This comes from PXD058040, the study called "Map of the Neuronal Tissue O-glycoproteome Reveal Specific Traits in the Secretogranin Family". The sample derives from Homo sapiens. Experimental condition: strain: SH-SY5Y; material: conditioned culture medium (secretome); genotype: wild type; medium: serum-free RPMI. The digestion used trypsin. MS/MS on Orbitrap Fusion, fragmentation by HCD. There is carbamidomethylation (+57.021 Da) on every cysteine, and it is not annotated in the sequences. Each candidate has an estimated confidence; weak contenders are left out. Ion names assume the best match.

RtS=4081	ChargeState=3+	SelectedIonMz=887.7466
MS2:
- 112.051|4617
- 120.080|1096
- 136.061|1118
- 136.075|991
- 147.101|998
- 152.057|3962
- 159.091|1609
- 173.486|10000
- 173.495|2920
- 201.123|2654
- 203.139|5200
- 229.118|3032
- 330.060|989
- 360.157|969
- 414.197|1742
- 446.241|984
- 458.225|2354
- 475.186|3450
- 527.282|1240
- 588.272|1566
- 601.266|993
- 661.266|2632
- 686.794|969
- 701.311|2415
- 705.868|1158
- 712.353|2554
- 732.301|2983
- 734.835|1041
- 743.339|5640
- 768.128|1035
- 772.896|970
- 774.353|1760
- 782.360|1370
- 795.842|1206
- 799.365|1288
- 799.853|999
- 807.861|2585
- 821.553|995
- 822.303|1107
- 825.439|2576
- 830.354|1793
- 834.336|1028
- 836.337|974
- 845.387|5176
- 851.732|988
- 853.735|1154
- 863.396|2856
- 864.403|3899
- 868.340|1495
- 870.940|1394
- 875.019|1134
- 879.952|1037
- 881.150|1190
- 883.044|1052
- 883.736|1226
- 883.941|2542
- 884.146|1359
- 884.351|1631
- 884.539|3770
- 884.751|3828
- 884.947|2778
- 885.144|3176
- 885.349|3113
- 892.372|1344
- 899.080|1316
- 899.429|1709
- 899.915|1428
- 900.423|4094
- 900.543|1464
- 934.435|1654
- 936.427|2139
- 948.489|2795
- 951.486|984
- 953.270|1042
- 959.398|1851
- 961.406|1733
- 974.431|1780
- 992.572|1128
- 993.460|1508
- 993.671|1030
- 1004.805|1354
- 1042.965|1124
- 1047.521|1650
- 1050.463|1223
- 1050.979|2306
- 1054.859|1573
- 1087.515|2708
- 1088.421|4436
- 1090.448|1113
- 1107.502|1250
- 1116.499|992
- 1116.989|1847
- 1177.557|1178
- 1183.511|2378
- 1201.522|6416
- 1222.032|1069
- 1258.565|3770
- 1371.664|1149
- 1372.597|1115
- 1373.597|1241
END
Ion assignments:
- 203.139: y2
- 863.396: y7
- 934.435: y8
- 1047.521: y9
- 201.123: b2
- 458.225: b4
- 701.311: b6
- 830.354: b7
- 959.398: b8
- 1201.522: b10
- 1372.597: b12
- 845.387: y7-H2O
- 1183.511: b10-H2O
- 360.157: internal-DML
- 414.197: internal-EIGN
- 475.186: internal-DMLD
- 159.091: imm. W
- 1373.597: b12 13C
Assignment: SLQENEEEEIGNLELAWDMLDLA [99%]
Modified residues: none
Mass error: +0.6 ppm
Backbone bonds with an ion: 11 of 22
Measured neutral mass: 2660.218 Da
Peptide ends: one end was not made by the enzyme